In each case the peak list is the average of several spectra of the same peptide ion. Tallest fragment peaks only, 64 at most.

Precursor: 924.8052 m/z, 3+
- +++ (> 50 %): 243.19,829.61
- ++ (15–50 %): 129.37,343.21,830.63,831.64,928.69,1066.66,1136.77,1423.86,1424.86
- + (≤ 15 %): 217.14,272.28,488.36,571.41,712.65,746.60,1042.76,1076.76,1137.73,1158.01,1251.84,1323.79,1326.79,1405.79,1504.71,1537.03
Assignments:
m/z 488.36: y4
m/z 829.61: y7
m/z 928.69: y8
m/z 1136.77: y10
m/z 1251.84: y11
m/z 1423.86: y13
m/z 712.65: y13^2
m/z 1537.03: y14
m/z 243.19: b2
m/z 1158.01: y21-18^2 or y21-17^2
m/z 830.63: y7 isotope
m/z 1137.73: y10 isotope
m/z 1424.86: y13 isotope
Likeliest peptide: ELVVYSSDVDEITADAHVPMLEVIK
Match confidence: 90%
Matched intensity: 69%

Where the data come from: This sample is of Zea mays origin. MS2 fragmentation method: HCD. Low-resolution MS/MS; allow 0.5 m/z on fragment masses.